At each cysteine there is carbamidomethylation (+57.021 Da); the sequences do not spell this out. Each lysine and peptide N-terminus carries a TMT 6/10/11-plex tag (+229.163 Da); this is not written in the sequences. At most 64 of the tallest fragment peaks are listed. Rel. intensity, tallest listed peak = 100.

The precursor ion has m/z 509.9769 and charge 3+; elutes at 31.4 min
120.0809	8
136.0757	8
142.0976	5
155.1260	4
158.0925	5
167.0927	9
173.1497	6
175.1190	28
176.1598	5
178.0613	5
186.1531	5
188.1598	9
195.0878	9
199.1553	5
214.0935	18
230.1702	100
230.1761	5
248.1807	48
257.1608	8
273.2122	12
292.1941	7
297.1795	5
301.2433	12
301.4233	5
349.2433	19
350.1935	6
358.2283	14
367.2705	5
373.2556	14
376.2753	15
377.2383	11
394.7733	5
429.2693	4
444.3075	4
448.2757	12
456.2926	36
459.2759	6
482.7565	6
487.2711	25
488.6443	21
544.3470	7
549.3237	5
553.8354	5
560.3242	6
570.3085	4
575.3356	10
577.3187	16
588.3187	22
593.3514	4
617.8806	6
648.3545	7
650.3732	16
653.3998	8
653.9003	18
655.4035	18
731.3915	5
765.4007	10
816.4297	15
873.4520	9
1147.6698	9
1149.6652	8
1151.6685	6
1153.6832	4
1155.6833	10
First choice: FAEAM(+15.99)KK
How sure: 0.90
Modifications: oxidation on M5; Matched intensity: 30%; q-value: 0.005; From protein: Succinate-semialdehyde dehydrogenase, mitochondrial (Aldh5a1, Q8BWF0); Residues: 348-354; Species: Mus musculus; Precursor neutral mass: 1526.909 Da
What each peak is:
y1 376.2753
y2^2+ 367.2705
b1 377.2383
b2 448.2757
b3 577.3187
b4 648.3545
b5-64 731.3915
a1 349.2433
a3 549.3237
p-64^3+ 488.6443
imm(F) 120.0809
tag ion 230.1702

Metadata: The sample material stems from Mus musculus. Experimental condition: run type: fraction series; material: hippocampus; time: 12 months of age; extract: RIPA-insoluble fraction (8 M urea, 2% SDS); tmt mix: wild type and N40K transgenic; fraction: 29. Proteolysis was carried out with trypsin. The mass spectrometer used was Q Exactive HF, with HCD as the fragmentation method.